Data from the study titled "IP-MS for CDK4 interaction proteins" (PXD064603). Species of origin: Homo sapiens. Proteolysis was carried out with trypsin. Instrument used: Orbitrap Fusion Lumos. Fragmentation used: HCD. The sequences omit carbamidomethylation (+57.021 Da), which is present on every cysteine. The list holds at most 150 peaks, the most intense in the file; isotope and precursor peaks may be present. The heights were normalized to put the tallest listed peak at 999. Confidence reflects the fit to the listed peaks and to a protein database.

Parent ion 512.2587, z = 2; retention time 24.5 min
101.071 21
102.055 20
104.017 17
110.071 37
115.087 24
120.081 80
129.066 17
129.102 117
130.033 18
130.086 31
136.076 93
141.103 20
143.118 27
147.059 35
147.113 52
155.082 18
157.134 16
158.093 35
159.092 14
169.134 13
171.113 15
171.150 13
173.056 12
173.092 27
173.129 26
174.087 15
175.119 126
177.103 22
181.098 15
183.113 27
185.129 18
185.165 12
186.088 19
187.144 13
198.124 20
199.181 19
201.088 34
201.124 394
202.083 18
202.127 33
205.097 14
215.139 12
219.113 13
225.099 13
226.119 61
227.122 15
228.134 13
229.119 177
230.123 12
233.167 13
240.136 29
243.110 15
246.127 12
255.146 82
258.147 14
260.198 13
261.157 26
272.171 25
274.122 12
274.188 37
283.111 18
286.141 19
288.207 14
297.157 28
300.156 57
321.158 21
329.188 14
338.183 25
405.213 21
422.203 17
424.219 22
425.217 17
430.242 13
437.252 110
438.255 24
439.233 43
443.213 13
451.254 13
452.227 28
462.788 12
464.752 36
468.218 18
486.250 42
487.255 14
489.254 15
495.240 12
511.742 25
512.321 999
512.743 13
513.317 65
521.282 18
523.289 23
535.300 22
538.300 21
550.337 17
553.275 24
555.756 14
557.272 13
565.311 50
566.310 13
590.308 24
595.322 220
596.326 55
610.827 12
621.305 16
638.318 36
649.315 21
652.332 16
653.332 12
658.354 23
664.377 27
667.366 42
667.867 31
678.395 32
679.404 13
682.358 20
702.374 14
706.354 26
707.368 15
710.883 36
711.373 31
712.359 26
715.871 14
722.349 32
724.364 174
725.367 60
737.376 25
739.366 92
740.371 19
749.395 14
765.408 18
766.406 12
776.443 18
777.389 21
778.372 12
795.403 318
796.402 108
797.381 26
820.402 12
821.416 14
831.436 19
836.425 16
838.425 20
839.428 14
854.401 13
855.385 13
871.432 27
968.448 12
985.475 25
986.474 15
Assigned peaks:
- 201.124: a2
- 795.403: y7
- 595.322: y5
- 229.119: b2
- 724.364: y6
- 175.119: y1
- 796.402: y7 13C
- 136.076: immonium Y
- 725.367: y6 13C
- 300.156: b3
- 596.326: y5 13C
- 439.233: y3
- 158.093: y1-NH3
- 201.088: int(AE)
- 202.127: a2 13C
- 240.136: int(GVT-H2O)
- 173.092: int(AE-CO)
- 706.354: y6-H2O
- 338.183: y2
- 777.389: y7-H2O
- 321.158: y2-NH3
- 538.300: y4
- 102.055: immonium E
- 286.141: int(EGV)
- 185.129: int(LA)
- 422.203: y3-NH3
- 157.134: int(LA-CO)
- 258.147: int(GVT)
- 230.123: b2 13C
- 778.372: y7-NH3
Assignment: DLAEGVTYR
Assignment confidence: 0.99
Next best: -
Calculated mass: 1022.5033 Da; Error: -0.4 ppm; Bonds covered: 7 of 8; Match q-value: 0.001; From protein: Protein sidekick-2 (SDK2, Q58EX2); Position in protein: 1790-1798; Protein's organism: Homo sapiens; Neutral mass: 1022.503 Da; Order not shown by the fragments: D1-L2